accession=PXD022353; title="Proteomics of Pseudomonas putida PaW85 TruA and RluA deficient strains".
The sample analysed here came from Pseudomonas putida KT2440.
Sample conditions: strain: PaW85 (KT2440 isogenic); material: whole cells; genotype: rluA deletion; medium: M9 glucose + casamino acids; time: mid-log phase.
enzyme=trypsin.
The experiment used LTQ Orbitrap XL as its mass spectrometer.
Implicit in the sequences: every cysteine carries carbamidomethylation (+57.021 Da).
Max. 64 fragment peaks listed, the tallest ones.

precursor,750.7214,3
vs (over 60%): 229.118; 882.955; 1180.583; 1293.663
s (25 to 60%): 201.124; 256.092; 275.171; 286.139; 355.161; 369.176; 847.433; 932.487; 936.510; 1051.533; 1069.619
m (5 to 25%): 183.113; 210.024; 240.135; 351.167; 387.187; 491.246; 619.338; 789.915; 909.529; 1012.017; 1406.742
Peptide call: LDGTVADATLLEDGFLKTDAGK (very strong)
PTMs: none
Calculated mass: 2249.1427 Da
Matched intensity: 81%
Cleavages seen: 14 of 21
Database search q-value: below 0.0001
From protein: Lysine / arginine / ornithine ABC transporter-periplasmic binding protein (argT, Q88EH7)
Protein positions: 175-196
Organism: Pseudomonas putida
Measured neutral mass: 2249.142 Da
Labelled peaks: {"y_3": 275.171, "y_5": 491.246, "y_6": 619.338, "y_9": 936.510, "y_10": 1051.533, "y_11": 1180.583, "y_12": 1293.663, "y_13": 1406.742, "y_15²⁺": 789.915, "y_16²⁺": 847.433, "y_17²⁺": 882.955, "y_18²⁺": 932.487, "b_2": 229.118, "b_3": 286.139, "b_4": 387.187, "b_4-H2O": 369.176, "a_2": 201.124}